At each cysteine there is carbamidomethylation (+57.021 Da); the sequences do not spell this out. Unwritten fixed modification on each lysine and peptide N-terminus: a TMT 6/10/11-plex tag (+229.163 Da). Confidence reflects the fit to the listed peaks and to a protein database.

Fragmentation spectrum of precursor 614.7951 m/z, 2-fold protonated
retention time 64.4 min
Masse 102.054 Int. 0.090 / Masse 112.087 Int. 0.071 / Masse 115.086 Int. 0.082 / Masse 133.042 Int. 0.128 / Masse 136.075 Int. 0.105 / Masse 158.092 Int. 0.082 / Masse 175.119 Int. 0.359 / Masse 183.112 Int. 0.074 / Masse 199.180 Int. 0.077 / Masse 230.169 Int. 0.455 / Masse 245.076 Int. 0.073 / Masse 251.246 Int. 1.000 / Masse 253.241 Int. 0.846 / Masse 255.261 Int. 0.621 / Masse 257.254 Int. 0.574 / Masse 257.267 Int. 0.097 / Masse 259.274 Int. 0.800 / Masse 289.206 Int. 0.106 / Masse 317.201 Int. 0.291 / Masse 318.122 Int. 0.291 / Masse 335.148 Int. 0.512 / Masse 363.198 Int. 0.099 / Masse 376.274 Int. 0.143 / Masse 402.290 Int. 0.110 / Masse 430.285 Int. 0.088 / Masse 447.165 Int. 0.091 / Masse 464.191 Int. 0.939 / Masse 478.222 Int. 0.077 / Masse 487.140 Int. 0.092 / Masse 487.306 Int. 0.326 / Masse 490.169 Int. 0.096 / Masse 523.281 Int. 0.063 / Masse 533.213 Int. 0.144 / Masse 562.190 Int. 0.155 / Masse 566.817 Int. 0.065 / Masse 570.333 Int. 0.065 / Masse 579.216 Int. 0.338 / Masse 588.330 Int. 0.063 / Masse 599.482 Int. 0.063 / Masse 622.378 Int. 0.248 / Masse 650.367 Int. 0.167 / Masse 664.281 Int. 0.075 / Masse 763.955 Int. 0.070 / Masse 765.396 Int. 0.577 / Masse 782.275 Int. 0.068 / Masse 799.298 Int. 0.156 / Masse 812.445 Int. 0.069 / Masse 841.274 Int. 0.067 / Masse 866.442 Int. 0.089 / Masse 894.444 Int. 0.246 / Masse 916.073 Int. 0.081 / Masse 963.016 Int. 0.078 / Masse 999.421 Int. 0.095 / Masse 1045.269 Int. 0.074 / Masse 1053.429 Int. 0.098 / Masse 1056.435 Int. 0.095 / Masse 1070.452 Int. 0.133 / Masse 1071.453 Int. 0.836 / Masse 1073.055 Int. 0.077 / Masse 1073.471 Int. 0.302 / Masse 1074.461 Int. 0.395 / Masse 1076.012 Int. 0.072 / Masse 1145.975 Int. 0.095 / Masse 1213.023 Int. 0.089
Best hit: SIGYN[Deamidated]ECR (prob. 99%)
Molecular formula: C48[13C]4H82N13[15N]O18S | Monoisotopic mass: 1227.5757 Da | Mass error: -0.0 ppm | Protein: Uncharacterized protein (MGAL_10B061575, A0A8B6EA84) | Position in protein: 304-311 | Stretches of unproven order: none
Fragment ions:
imm. E 102.054
imm. R-17 112.087
imm. C(cam) 133.042
imm. Y 136.075
y1-17 158.092
y1 175.119
whole tag 230.169
a1 289.206
b1 317.201
y2-17 318.122
y2 335.148
a2 402.290
b2 430.285
y3-17 447.165
y3 464.191
b3 487.306
y4-17 562.190
y4 579.216
a4 622.378
b4 650.367
b5 765.396
y6-17 782.275
y6 799.298
a6 866.442
b6 894.444

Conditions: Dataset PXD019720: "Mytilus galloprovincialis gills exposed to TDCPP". Sample species: Mytilus galloprovincialis. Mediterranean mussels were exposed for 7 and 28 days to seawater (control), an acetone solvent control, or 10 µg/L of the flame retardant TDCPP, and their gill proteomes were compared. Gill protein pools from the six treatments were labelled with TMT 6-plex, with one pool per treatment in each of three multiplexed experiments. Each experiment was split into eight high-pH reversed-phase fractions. Recorded for this sample: run type: fraction series; material: gills; mixed conditions: control, solvent control (acetone) and TDCPP 10 µg/L at 7 and 28 days; extract: high pH reversed-phase peptide fraction; fraction: fraction 1. Proteins were cut into peptides with trypsin. Measured on LTQ Orbitrap Elite.